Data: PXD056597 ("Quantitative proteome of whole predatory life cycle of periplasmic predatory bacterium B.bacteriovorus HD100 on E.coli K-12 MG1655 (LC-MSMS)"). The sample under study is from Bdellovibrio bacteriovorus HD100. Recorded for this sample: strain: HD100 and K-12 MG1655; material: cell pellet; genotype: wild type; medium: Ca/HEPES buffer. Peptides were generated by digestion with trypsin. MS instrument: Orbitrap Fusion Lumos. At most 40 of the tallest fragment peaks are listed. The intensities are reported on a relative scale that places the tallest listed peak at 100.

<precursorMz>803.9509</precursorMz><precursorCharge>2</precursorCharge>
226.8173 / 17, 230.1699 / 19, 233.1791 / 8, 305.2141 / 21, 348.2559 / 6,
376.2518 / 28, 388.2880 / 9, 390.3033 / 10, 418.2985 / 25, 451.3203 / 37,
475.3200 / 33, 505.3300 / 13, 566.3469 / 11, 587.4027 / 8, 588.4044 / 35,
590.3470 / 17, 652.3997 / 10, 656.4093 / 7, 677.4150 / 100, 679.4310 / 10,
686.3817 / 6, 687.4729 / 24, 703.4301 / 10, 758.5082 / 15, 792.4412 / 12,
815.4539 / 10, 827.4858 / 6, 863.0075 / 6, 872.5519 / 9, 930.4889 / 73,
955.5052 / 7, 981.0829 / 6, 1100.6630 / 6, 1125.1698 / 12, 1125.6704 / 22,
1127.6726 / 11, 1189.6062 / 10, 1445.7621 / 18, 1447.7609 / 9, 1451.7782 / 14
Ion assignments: [(677.4150, "y3"), (930.4889, "b5"), (451.3203, "y1"), (418.2985, "b1"), (305.2141, "cleaved tag"), (505.3300, "b2"), (792.4412, "y4"), (1189.6062, "y7"), (390.3033, "a1"), (652.3997, "b3"), (955.5052, "y5")]
Putative peptide: (+304.21)-LSFYDPEK(+304.21)
Confidence: firm, 99%
Modifications: a TMTpro tag on the N-terminus and a TMTpro tag on K8
Precursor mass error: -1.7 ppm
Bonds covered: 6 of 7
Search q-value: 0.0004
Taxon: Bdellovibrio bacteriovorus
Observed mass: 1605.887 Da
Order taken from the database: P6-E7
Likely co-fragmented peptide: (+304.21)-AVLVAGGVEAEK(+304.21)LDK(+304.21) (3+), giving b2 475.3200, y2 566.3469, b3 588.4044, y3 679.4310, b4 687.4729, b5 758.5082, b7 872.5519, b9 1100.6630